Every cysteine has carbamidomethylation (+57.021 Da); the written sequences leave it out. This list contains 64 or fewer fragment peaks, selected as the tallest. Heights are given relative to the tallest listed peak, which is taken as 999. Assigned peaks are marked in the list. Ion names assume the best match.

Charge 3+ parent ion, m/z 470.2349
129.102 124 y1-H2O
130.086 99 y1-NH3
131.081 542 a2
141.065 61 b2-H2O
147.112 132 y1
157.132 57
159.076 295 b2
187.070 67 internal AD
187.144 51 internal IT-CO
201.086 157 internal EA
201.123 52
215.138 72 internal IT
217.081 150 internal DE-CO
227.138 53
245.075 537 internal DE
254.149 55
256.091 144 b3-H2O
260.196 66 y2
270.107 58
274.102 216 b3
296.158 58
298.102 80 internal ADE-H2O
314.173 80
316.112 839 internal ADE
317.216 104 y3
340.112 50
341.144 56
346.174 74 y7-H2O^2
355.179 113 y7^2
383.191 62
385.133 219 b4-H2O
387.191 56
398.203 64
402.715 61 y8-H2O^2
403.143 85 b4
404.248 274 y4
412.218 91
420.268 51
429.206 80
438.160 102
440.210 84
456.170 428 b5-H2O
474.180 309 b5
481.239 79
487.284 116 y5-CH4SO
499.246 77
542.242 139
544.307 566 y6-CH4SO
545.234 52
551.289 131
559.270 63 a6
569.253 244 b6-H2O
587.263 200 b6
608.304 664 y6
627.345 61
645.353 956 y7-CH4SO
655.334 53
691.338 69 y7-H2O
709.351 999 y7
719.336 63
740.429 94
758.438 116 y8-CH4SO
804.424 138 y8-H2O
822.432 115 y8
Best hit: SADEALITGM[+15.9949]SGLK
Confidence: 0.99
Modifications: oxidation on M10; Error: -6.1 ppm; Intensity explained: 84%; Bond coverage: 11 of 13; Protein match: Sorting nexin-32 (SNX32, Q86XE0); Taxon: Homo sapiens; Observed mass: 1407.683 Da; Order not fixed by the main ion series: S1-A2, G9-M10

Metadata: Biological source: Homo sapiens. Proteolysis was carried out with trypsin. Peptides were fragmented with HCD.